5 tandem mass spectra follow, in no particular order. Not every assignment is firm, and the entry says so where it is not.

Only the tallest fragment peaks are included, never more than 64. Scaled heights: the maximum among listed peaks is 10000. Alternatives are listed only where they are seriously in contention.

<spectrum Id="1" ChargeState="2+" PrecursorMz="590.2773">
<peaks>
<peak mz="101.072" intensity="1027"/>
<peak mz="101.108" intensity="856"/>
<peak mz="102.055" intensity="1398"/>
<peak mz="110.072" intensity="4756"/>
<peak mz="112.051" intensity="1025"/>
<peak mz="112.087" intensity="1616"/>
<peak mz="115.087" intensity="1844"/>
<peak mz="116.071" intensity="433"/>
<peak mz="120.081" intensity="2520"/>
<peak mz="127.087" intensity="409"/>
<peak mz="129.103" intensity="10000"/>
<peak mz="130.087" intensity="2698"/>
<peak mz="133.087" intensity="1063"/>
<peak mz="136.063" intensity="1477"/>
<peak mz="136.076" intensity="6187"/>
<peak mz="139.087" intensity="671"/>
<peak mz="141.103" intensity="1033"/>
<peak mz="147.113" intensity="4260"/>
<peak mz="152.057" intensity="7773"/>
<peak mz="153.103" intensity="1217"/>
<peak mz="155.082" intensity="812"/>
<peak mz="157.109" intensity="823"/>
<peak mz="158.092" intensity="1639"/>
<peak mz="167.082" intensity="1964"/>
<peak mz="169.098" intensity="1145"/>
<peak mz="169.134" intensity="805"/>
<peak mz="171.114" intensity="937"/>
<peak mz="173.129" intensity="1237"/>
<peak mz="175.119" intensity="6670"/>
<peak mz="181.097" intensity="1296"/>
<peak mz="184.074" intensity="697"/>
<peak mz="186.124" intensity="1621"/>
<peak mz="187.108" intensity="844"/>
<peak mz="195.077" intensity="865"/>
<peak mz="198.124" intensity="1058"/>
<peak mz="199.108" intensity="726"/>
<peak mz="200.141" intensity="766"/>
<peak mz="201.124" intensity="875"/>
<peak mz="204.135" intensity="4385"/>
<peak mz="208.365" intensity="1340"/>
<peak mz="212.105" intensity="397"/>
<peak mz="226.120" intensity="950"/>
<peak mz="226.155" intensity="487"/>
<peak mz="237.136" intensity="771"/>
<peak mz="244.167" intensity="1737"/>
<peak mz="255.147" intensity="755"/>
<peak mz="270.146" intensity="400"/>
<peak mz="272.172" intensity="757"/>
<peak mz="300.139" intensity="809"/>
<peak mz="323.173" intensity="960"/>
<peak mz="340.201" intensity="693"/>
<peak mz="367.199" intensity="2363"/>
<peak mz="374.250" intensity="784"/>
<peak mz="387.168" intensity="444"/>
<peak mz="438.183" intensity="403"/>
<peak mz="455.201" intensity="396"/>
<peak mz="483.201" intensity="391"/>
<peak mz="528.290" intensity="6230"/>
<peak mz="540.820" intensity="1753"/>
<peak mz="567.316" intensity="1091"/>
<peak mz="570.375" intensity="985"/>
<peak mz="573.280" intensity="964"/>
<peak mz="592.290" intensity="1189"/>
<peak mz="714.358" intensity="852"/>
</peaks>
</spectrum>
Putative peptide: KSS(ph)MVSLYGK
Certainty: possible
Lower-ranked matches: KS(ph)SMVSLYGK (unlikely)
The site of the modification is ambiguous.
Peak assignments, taking the likeliest candidate: a1 (101.108) | y1-H2O (129.103) | y1-NH3 (130.087) | Imm-Y (136.076) | y1 (147.113) | y2-H2O (186.124) | y2-NH3 (187.108) | b2-H2O (198.124) | b2-NH3 (199.108) | y2 (204.135) | y3 (367.199) | y5 (567.316)

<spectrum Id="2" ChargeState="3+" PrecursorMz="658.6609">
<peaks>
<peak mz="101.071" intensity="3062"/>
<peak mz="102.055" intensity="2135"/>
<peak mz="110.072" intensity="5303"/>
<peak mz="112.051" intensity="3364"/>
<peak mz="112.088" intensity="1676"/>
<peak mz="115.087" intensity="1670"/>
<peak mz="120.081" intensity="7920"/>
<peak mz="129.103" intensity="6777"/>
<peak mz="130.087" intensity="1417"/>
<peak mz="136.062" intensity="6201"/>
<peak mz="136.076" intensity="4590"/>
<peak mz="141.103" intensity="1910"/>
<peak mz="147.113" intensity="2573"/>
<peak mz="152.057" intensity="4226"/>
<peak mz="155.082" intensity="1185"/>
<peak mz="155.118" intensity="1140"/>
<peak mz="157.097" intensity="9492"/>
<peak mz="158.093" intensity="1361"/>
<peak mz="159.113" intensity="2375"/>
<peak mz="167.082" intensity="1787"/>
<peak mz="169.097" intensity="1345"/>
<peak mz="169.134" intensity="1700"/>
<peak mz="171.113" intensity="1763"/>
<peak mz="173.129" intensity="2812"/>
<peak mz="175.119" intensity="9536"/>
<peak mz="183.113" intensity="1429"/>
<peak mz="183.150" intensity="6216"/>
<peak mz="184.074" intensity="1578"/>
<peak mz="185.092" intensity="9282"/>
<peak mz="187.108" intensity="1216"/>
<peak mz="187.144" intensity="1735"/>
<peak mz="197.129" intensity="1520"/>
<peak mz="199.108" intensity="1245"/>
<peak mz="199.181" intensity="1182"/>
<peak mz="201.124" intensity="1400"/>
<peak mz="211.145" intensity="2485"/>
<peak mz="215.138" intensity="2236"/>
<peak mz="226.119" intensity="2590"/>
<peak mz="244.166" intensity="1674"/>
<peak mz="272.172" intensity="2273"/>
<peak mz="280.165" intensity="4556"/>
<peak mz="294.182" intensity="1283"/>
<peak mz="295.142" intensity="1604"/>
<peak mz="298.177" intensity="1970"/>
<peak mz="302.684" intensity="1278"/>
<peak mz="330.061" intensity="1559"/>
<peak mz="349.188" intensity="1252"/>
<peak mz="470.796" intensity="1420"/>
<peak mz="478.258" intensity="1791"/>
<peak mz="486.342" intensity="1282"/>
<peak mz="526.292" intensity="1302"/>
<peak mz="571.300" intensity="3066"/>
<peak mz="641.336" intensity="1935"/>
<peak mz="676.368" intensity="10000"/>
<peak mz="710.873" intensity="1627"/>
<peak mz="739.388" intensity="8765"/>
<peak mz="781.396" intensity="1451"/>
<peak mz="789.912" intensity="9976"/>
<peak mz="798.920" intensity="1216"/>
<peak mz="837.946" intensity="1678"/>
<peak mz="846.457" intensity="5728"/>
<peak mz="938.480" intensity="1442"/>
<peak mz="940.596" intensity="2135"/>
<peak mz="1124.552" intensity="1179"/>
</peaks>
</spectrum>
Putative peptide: SPLTGS(ph)PLWASRPSPANR
Certainty: confident
Bonds covered: 7 of 17
Peak assignments: Imm-R-NH3 (112.088) | internal PA-CO (141.103) | a2 (157.097) | y1-NH3 (158.093) | b2-H2O (167.082) | internal PA (169.097) | y1 (175.119) | internal PL-CO (183.150) | b2 (185.092) | internal LT-CO (187.144) | internal LT-H2O (197.129) | internal PL (211.145) | internal LT (215.138) | b3-H2O (280.165) | b3 (298.177) | y9^2 (478.258) | y10^2 (571.300) | y6 (641.336) | y12^2 (676.368) | y13-H3PO4^2 (710.873) | y14-H3PO4^2 (739.388) | y15-H3PO4^2 (789.912) | y16-H3PO4^2 (846.457) | y9-NH3 (938.480) | y10-NH3 (1124.552)

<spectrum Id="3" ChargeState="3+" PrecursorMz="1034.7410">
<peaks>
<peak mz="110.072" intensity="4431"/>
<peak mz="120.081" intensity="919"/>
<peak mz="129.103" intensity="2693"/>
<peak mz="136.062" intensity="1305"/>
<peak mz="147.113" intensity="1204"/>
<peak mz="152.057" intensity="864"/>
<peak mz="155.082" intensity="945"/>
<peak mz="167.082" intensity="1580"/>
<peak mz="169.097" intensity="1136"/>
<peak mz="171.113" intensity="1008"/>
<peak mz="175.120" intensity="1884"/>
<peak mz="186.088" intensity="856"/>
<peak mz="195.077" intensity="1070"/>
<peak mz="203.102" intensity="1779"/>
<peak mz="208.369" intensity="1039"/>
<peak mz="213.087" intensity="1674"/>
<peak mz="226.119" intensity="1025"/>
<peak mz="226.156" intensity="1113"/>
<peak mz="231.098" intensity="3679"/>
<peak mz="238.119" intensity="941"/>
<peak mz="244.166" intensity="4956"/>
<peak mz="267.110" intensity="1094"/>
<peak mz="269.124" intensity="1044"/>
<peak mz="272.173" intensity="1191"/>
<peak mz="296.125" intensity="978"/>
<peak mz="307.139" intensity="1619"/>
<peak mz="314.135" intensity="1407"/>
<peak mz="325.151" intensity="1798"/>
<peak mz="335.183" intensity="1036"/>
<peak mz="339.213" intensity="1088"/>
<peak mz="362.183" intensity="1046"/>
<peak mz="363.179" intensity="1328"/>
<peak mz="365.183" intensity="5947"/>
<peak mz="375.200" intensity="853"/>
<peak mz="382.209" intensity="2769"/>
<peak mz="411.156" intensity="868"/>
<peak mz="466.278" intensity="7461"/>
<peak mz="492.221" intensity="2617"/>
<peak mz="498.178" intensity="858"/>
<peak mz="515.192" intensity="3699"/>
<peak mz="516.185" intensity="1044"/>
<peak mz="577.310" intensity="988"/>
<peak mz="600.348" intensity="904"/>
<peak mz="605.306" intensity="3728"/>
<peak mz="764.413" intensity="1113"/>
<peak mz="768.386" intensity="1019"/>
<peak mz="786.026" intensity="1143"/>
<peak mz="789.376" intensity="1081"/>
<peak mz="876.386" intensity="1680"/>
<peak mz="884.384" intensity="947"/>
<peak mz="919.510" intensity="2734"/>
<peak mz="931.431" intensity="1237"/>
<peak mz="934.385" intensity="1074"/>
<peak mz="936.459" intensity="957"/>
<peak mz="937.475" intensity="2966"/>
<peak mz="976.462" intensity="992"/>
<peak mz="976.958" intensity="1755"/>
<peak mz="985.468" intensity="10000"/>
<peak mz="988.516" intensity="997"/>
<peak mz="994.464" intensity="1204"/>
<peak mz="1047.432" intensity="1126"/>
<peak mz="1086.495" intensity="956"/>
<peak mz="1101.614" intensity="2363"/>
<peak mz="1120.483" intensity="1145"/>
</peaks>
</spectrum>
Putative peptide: QGTMDPGAHELPGS(ph)DTEDHYSDAISS(ph)PK
Certainty: unlikely
Lower-ranked matches: QGTMDPGAHELPGSDTEDHY(ph)SDAISS(ph)PK (unlikely); QGTMDPGAHELPGSDT(ph)EDHYSDAISS(ph)PK (unlikely); QGTMDPGAHELPGSDTEDHYS(ph)DAISS(ph)PK (unlikely)
The site of the modification is ambiguous.
Peak assignments, taking the likeliest candidate: Imm-H (110.072) | y1-H2O (129.103) | y1 (147.113) | b2 (186.088) | y2-H2O (226.156) | y2 (244.166) | b3-H2O (269.124) | y3 (411.156) | b5-H2O (515.192) | b5-NH3 (516.185) | y8 (884.384) | y17-H3PO4^2 (934.385) | y9 (1047.432) | b11-NH3 (1120.483)

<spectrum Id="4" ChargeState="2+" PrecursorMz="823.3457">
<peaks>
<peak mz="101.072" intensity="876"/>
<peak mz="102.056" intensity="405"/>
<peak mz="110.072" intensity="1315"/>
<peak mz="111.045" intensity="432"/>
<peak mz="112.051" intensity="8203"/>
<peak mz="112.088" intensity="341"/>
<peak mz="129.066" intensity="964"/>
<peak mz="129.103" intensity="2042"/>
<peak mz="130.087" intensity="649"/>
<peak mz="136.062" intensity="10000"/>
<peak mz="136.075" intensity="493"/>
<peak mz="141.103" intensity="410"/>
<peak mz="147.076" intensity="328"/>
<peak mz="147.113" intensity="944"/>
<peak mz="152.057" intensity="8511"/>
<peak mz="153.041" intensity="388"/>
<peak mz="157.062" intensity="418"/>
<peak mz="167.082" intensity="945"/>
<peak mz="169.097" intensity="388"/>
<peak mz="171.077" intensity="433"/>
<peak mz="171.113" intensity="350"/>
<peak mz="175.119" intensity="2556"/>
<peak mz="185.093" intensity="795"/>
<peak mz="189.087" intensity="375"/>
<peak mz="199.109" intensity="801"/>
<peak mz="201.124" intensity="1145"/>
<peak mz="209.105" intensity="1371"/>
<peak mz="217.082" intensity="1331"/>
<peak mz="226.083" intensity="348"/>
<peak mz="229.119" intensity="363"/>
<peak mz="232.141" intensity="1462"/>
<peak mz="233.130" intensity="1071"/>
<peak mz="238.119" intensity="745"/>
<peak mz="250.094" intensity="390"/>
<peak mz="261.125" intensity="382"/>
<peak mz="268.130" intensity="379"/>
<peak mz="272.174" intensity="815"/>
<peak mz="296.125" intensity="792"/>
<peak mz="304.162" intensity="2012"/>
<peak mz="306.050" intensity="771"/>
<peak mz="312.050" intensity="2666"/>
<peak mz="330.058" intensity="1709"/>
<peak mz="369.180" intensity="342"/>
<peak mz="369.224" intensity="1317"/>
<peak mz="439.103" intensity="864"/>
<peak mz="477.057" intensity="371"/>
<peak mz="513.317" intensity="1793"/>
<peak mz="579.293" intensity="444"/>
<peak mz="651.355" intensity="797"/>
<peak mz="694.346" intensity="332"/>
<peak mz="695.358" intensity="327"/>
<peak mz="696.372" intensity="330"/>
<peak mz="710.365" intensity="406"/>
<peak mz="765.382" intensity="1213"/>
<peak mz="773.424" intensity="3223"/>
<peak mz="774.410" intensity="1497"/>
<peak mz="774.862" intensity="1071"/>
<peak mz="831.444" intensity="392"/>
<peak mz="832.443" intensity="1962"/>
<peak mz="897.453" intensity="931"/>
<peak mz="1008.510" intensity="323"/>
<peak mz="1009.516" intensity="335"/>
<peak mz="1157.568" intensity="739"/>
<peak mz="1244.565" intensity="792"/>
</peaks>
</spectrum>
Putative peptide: TDSSPYSNNS(ph)PALGR
Certainty: likely
Lower-ranked matches: TDSSPYS(ph)NNSPALGR (unlikely)
The site of the modification is ambiguous.
Peak assignments, taking the likeliest candidate: Imm-R-NH3 (112.088) | Imm-Y (136.075) | y1 (175.119) | a2 (189.087) | b2 (217.082) | y2 (232.141) | y5 (513.317) | y11-H3PO4^2 (579.293) | y7-H3PO4 (696.372) | y9-H3PO4 (897.453) | y11-H3PO4 (1157.568)

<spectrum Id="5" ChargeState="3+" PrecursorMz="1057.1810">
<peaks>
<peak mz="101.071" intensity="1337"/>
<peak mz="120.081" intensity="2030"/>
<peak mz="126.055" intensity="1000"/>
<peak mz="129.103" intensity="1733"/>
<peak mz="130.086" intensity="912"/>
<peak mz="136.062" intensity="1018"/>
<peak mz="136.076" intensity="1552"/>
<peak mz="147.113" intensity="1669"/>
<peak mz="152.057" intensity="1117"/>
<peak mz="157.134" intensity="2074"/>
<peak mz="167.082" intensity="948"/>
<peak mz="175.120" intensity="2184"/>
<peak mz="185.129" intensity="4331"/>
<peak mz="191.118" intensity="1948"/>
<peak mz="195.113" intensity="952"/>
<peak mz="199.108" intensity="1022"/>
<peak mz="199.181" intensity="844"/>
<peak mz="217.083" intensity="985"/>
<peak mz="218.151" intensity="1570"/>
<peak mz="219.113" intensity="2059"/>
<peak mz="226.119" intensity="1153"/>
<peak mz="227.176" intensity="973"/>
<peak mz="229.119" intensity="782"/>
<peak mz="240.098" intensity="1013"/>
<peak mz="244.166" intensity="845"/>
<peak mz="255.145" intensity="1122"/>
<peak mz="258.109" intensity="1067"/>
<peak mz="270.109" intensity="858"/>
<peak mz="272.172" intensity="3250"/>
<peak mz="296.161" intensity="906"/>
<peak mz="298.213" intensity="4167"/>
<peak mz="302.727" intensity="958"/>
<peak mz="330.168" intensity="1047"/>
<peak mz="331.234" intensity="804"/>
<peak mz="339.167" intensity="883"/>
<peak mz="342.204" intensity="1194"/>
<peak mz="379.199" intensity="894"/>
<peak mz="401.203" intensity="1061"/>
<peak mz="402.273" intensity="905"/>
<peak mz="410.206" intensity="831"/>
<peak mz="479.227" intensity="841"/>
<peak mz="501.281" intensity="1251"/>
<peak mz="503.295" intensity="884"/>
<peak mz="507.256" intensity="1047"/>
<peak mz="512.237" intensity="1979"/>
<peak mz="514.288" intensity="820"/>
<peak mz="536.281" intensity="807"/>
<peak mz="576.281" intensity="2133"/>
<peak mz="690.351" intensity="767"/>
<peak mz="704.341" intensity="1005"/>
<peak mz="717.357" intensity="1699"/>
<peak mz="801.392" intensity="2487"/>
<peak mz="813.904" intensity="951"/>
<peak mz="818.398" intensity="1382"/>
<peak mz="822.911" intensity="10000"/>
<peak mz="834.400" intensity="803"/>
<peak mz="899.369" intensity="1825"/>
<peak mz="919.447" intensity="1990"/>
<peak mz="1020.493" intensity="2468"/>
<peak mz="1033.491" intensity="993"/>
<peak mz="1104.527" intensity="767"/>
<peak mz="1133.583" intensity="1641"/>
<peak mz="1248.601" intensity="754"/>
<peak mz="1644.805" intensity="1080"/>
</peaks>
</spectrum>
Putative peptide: AILLDT(ph)PPPSQSPQPPTTDLTTTSETQPR
Certainty: possible
Lower-ranked matches: AILLDTPPPSQS(ph)PQPPTTDLTTTSETQPR (possible); AILLDTPPPS(ph)QSPQPPTTDLTTTSETQPR (unlikely)
The site of the modification is ambiguous.
Peak assignments, taking the likeliest candidate: Imm-Q (101.071) | a2 (157.134) | y1 (175.120) | b2 (185.129) | internal PP (195.113) | internal PT (199.108) | internal IL-CO (199.181) | internal TD (217.083) | internal PQ (226.119) | internal IL (227.176) | internal LD (229.119) | y2-NH3 (255.145) | y2 (272.172) | internal PPT (296.161) | b3 (298.213) | internal TDL (330.168) | internal LLD (342.204) | internal PPPS (379.199) | internal PPSQ (410.206) | y4 (501.281) | internal PPPSQ (507.256) | internal PPTTD (512.237) | y6 (717.357) | y15-H2O^2 (813.904) | y7 (818.398) | y15^2 (822.911) | y8 (919.447) | y9 (1020.493) | y10 (1133.583) | y11 (1248.601) | y15 (1644.805)

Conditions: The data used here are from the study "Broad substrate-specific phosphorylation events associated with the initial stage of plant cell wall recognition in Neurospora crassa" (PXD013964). The sample originates from Neurospora crassa. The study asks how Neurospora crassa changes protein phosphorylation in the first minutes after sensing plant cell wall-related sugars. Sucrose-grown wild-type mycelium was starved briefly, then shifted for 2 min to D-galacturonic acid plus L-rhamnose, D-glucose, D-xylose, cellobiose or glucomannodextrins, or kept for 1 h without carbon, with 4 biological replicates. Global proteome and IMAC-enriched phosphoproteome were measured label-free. Mycelia lysed, reduced, alkylated, trypsin digested, C18 desalted; 200 µg peptides enriched for phosphopeptides by Fe3+-NTA IMAC; label-free LC-MS/MS on Q Exactive (HF) for global and phospho-proteome. The proteins were cleaved with trypsin.